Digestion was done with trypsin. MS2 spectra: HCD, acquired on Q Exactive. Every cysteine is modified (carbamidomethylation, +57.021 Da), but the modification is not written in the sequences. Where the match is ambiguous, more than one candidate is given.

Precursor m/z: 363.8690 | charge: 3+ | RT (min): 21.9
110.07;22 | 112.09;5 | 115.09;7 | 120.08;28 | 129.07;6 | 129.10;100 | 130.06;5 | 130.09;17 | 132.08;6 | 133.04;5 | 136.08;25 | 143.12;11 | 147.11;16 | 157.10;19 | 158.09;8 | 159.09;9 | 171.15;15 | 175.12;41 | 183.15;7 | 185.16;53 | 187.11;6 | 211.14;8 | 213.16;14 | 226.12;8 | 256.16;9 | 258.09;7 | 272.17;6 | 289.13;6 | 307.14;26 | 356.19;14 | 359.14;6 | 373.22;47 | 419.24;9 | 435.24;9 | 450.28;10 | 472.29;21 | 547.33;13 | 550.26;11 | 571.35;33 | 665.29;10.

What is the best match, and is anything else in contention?
IVLVDN[Deamidated]KCK - near certain, 98%

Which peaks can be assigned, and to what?
129.10 [y1-H2O]; 130.09 [y1-NH3]; 133.04 [imm C(cam)]; 147.11 [y1]; 185.16 [a2]; 213.16 [b2]; 289.13 [y2-H2O]; 307.14 [y2]; 435.24 [y3]; 550.26 [y4]; 665.29 [y5]

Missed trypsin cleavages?
Total missed: 1 (after K7).

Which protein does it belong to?
Immunoglobulin J chain (JCHAIN, P01591, Homo sapiens), residues 28 to 36.

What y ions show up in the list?
y1, y2, y3, y4 and y5.